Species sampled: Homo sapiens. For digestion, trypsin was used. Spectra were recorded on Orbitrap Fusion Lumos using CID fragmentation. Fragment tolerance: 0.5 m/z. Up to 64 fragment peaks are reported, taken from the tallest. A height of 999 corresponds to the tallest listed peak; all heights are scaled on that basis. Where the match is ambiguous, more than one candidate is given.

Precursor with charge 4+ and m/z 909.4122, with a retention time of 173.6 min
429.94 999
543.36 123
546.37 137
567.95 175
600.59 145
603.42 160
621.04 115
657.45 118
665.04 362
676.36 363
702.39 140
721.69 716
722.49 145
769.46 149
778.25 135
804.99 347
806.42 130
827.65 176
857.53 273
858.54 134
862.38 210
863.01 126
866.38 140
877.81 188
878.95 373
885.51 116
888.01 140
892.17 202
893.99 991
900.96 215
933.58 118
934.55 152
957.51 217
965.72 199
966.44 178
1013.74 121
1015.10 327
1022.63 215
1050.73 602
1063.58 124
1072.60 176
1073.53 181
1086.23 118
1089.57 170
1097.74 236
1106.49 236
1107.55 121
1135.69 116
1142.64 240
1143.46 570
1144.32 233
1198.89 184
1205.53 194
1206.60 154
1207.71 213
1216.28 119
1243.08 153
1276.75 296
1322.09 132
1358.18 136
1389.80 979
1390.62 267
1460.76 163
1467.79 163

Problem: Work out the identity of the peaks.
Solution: y5 = 702.39 | y8 = 1106.49 | y9 = 1205.53 | y9²⁺ = 603.42 | y17²⁺ = 1097.74 | y21³⁺ = 893.99 | b5²⁺ = 429.94 | b8²⁺ = 600.59 | b9²⁺ = 665.04 | b10²⁺ = 721.69 | b12²⁺ = 827.65 | b13²⁺ = 892.17 | b14²⁺ = 965.72 | b16²⁺ = 1086.23 | y8+i = 1107.55 | y9+i = 1206.60

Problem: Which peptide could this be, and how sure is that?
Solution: {"[TMT6plex]-RPYPDPEDEIPDEM[Oxidation]IQC[Carbamidomethyl]VVC[Carbamidomethyl]EDWFHGR": 0.99}

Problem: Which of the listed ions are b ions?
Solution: b5, b8, b9, b10, b12, b13, b14 and b16.